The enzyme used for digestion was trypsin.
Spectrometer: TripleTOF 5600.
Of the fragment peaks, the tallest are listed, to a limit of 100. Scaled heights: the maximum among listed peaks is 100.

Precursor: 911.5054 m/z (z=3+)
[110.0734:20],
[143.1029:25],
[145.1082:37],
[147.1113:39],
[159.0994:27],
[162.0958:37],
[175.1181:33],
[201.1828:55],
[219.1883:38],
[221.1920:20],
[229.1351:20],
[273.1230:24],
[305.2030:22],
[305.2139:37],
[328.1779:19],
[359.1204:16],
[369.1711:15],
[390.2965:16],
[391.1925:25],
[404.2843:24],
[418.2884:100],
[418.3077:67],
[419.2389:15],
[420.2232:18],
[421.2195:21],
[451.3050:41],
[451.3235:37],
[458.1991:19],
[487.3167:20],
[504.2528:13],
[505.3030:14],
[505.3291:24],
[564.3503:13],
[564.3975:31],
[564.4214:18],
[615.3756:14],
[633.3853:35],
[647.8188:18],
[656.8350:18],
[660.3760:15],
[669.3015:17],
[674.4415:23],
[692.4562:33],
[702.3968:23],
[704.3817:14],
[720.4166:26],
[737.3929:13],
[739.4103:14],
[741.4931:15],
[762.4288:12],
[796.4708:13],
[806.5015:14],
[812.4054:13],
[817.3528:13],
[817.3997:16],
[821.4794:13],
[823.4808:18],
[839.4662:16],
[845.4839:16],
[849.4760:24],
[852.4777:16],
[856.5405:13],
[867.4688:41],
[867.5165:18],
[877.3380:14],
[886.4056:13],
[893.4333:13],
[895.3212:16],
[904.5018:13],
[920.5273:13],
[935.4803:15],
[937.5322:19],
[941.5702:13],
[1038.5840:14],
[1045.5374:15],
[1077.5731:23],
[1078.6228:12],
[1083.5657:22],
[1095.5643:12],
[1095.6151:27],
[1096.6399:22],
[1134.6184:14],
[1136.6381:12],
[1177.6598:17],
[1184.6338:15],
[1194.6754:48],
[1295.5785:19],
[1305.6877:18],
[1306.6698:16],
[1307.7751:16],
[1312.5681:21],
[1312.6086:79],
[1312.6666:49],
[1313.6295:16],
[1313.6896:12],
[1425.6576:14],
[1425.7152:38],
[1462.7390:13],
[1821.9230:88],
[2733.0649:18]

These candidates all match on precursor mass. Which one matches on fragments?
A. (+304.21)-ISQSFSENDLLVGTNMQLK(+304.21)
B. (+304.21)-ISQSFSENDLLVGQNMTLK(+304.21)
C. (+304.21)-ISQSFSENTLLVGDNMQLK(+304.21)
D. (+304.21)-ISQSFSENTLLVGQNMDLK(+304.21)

Select A ((+304.21)-ISQSFSENDLLVGTNMQLK(+304.21)). Match counts for b and y ions: 15 for A, 13 for B, 9 for C and 7 for D.

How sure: 0.99
Peak assignments: 451.3235 is y1; 564.3975 is y2; 692.4562 is y3; 937.5322 is y5; 1038.5840 is y6; 1095.6151 is y7; 1194.6754 is y8; 1307.7751 is y9; 418.2884 is b1; 505.3291 is b2; 633.3853 is b3; 720.4166 is b4; 1083.5657 is b7; 1312.6086 is b9; 1425.7152 is b10; 920.5273 is y5-17; 1177.6598 is y8-17; 487.3167 is b2-18; 615.3756 is b3-18; 702.3968 is b4-18; 849.4760 is b5-18; 390.2965 is a1; 359.1204 is internal END; 305.2139 is tag ion